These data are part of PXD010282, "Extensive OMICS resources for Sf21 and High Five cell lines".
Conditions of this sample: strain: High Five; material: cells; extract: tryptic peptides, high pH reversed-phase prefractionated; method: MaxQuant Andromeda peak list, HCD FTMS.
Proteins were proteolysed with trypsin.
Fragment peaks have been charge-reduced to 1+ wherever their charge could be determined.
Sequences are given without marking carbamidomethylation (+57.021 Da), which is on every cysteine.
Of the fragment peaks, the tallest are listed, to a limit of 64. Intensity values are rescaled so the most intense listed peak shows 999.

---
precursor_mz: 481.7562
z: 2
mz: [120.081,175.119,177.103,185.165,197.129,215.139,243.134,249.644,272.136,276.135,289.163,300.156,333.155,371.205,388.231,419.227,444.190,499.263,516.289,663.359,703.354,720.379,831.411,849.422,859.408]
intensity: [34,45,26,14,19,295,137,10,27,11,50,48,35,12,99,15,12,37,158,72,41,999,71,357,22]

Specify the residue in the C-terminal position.
R (arginine).

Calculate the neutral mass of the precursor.
961.498 Da; that is (m/z − 1.00728) times 2.

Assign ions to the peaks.
720.379 = y6; 849.422 = y7; 215.139 = a2; 516.289 = y4; 243.134 = b2; 388.231 = y3; 663.359 = y5; 831.411 = y7-H2O; 289.163 = y2; 300.156 = b3; 175.119 = y1; 703.354 = y6-NH3; 499.263 = y4-NH3; 333.155 = internal GFQ; 120.081 = F immonium; 272.136 = y2-NH3; 371.205 = y3-NH3; 276.135 = internal FQ

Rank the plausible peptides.
IEGFQVNR, secure, 99%

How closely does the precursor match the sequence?
Against the calculated m/z of 481.7563, the error is -0.3 ppm.

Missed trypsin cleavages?
None.

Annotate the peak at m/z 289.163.
m/z 289.163 represents y2, namely the last 2 residues (NR), charge 1+.

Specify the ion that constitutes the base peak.
The ion at m/z 720.379 is y6, corresponding to the last 6 residues (GFQVNR), charge 1+.